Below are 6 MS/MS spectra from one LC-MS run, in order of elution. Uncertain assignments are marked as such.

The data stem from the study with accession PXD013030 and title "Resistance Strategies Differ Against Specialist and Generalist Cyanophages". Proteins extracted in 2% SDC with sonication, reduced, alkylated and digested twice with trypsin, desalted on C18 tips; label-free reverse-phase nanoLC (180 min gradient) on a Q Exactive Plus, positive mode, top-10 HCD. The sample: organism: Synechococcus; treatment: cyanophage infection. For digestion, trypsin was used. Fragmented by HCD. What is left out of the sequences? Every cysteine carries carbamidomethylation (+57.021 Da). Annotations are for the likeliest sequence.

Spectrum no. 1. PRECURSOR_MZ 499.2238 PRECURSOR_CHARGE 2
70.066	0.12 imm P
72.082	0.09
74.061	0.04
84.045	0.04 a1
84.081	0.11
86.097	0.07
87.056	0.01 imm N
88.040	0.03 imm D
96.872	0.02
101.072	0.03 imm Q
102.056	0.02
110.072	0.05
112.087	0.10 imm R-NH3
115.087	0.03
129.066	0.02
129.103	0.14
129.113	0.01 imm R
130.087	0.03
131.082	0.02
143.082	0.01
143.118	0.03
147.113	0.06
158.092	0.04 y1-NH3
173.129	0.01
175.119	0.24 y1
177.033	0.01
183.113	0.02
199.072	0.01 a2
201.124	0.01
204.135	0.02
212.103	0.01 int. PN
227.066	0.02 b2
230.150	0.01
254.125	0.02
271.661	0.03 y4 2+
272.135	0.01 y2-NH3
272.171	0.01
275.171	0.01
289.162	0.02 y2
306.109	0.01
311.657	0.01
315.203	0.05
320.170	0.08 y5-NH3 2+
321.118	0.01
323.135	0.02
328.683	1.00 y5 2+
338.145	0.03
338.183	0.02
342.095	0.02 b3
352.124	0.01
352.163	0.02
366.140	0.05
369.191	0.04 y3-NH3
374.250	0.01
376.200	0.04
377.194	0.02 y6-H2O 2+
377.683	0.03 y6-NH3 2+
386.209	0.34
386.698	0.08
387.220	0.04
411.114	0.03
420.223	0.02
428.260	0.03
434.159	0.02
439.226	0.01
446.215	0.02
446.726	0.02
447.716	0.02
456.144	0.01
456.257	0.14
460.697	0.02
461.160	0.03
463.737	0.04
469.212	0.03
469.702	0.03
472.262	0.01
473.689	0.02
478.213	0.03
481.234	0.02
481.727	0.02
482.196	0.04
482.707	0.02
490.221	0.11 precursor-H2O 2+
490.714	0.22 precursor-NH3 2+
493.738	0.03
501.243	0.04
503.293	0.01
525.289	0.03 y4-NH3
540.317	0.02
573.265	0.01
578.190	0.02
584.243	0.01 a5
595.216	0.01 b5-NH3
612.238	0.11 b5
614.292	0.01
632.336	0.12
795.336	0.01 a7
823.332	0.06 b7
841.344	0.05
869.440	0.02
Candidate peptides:
#1 (-17.03)-QDDNRPNR: fairly confident
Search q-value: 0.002; Observed mass: 996.433 Da

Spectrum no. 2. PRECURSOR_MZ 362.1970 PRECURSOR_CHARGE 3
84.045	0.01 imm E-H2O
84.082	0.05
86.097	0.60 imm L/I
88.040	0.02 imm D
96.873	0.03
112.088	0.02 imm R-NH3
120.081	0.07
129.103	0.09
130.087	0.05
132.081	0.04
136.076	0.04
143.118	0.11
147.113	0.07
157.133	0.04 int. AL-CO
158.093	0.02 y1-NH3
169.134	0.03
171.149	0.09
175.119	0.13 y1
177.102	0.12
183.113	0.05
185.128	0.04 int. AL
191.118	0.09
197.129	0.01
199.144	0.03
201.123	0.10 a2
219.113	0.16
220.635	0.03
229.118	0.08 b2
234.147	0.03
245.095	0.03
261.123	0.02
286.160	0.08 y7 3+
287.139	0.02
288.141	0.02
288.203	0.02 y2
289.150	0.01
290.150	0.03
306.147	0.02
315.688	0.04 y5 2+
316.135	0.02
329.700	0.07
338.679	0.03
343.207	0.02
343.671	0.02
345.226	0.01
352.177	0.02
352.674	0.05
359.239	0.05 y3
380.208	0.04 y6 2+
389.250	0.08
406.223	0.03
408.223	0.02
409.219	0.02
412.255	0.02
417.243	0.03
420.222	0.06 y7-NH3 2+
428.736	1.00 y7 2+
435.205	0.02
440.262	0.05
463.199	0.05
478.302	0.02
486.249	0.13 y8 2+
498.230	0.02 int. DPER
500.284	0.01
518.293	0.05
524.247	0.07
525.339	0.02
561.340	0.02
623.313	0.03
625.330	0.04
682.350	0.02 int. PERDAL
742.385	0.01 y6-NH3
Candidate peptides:
#1 IDPERDALR: confident
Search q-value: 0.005; Observed mass: 1083.569 Da

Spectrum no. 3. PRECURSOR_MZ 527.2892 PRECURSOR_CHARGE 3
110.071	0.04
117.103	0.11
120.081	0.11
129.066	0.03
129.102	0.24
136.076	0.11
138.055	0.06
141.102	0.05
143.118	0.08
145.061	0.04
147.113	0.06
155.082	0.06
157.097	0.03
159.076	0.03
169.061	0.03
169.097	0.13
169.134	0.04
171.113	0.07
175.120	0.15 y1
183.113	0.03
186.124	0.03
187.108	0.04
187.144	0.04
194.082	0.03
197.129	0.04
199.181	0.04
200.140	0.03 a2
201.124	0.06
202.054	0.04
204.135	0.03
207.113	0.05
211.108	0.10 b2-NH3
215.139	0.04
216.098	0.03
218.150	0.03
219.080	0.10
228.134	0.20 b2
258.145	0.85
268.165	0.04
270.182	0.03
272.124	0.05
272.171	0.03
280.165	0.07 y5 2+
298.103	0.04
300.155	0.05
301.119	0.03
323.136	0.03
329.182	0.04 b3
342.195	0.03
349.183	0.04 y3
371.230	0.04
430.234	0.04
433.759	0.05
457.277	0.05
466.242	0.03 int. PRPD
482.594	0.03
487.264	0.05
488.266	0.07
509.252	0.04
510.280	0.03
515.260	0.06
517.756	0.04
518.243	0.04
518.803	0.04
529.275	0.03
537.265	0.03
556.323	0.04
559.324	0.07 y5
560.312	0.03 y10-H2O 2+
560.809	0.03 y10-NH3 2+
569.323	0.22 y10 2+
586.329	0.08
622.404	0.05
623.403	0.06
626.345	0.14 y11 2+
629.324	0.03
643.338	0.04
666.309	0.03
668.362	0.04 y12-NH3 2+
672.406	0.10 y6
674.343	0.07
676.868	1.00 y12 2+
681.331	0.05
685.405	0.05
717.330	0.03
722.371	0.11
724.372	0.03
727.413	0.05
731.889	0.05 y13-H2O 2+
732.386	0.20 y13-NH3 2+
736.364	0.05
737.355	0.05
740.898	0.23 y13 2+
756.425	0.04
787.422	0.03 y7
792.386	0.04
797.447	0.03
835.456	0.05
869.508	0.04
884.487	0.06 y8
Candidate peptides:
#1 VQTNPRPDLPLSSR: confident
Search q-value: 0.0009; Observed mass: 1578.846 Da

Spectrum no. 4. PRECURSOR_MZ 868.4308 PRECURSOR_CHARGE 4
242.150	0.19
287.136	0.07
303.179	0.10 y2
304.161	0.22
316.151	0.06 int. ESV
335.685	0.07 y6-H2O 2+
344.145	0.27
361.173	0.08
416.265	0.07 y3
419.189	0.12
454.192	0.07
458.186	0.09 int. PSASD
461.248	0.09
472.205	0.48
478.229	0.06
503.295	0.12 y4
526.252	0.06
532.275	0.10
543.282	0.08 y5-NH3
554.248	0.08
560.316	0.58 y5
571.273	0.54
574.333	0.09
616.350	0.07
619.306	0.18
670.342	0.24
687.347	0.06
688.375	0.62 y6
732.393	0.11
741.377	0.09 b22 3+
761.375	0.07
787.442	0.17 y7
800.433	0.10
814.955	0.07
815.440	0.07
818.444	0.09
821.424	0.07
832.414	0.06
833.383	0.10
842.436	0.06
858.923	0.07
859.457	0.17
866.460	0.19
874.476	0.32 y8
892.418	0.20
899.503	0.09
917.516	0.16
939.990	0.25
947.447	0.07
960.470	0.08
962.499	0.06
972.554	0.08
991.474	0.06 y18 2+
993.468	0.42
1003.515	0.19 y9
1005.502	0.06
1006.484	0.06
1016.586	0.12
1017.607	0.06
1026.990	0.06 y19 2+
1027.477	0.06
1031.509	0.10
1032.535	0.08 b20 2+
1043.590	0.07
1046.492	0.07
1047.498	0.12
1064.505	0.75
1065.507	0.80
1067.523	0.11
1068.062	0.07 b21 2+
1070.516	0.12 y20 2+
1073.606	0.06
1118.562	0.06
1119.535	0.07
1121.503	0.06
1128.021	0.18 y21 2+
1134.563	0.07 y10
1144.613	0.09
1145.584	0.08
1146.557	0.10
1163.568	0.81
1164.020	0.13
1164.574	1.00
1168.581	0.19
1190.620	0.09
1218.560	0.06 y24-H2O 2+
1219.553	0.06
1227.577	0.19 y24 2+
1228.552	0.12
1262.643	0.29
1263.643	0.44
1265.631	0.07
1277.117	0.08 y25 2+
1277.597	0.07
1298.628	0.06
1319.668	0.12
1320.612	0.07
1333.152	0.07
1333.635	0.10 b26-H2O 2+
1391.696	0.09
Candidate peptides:
#1 (+42.01)-M(+15.99)KSVITTVVGAADSASRFPSASDMESVQGSIQR: leaning
#2 M(+15.99)K(+42.01)SVITTVVGAADSASRFPSASDMESVQGSIQR: doubtful
Observed mass: 3469.694 Da
Likely interfering peptide: DDLQVVATCLSLDER (2+, m/z 867.42): 304.161 (y2), 344.145 (b3), 419.189 (y3), 472.205 (b4), 532.275 (y4), 571.273 (b5), 619.306 (y5), 670.342 (b6), 732.393 (y6), 892.418 (y7), 993.468 (y8), 1064.505 (y9), 1163.568 (y10), 1262.643 (y11)

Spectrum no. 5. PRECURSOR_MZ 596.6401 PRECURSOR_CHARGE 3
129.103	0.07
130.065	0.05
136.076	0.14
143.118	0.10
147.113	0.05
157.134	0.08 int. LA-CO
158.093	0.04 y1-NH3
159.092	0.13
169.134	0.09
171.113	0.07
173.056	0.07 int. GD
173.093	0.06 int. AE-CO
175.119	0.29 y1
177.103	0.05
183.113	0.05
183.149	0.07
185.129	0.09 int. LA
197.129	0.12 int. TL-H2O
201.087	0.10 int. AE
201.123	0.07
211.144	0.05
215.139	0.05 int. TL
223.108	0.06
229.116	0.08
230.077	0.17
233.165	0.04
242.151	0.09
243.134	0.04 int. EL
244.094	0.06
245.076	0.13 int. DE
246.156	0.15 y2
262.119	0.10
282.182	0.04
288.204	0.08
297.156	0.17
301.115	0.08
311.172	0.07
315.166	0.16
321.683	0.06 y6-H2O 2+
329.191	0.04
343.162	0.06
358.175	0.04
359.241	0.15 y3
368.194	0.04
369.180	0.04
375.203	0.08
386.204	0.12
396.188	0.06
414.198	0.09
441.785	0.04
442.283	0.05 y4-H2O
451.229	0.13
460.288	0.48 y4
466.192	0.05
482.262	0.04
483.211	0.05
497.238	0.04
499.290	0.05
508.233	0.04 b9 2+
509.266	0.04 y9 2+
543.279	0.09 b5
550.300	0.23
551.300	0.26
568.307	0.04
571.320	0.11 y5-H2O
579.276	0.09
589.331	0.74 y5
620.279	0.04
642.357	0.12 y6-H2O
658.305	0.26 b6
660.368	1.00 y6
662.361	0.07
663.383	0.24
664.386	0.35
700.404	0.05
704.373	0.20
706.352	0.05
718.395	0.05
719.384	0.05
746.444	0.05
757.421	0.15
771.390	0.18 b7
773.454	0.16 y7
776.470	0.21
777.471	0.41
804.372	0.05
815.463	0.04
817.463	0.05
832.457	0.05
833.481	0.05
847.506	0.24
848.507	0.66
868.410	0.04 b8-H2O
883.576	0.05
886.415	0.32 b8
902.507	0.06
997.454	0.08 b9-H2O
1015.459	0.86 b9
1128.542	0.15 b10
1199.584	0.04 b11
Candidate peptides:
#1 KGDELDLDELAETLAR: confident
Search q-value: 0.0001; Observed mass: 1786.898 Da

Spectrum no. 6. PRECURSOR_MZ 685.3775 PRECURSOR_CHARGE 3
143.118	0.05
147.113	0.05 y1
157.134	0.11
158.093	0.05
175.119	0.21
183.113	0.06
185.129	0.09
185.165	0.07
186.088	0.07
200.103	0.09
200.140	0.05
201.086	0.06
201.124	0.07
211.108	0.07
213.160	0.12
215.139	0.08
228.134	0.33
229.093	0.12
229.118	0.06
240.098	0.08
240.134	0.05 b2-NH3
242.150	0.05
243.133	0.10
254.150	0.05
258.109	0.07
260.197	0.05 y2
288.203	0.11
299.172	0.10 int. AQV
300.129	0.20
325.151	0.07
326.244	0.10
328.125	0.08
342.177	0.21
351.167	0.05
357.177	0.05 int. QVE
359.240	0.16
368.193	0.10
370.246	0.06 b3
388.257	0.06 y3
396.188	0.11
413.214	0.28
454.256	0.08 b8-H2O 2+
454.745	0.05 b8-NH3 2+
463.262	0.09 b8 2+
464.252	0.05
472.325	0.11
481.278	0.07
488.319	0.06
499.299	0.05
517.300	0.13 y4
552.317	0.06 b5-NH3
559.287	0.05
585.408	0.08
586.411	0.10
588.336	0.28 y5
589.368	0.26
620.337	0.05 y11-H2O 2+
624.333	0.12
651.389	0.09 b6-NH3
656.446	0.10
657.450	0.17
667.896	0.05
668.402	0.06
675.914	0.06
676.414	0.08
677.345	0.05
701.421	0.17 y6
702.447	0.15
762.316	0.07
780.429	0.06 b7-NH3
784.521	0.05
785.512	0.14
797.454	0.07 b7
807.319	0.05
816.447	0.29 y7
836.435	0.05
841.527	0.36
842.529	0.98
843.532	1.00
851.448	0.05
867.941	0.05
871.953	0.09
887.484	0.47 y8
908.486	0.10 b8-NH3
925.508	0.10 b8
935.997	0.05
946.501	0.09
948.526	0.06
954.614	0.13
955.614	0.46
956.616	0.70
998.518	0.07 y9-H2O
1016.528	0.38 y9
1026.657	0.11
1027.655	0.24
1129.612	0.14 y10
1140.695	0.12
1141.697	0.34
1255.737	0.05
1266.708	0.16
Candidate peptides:
#1 QKLAQVEQLEADLAEQLK: confident
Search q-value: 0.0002; Observed mass: 2053.111 Da
Likely interfering peptide: INNALGQALLALR (2+, m/z 683.91): 175.119 (y1), 228.134 (b2), 288.203 (y2), 342.177 (b3), 359.240 (y3), 413.214 (b4), 472.325 (y4), 585.408 (y5), 656.446 (y6), 841.527 (y8), 954.614 (y9)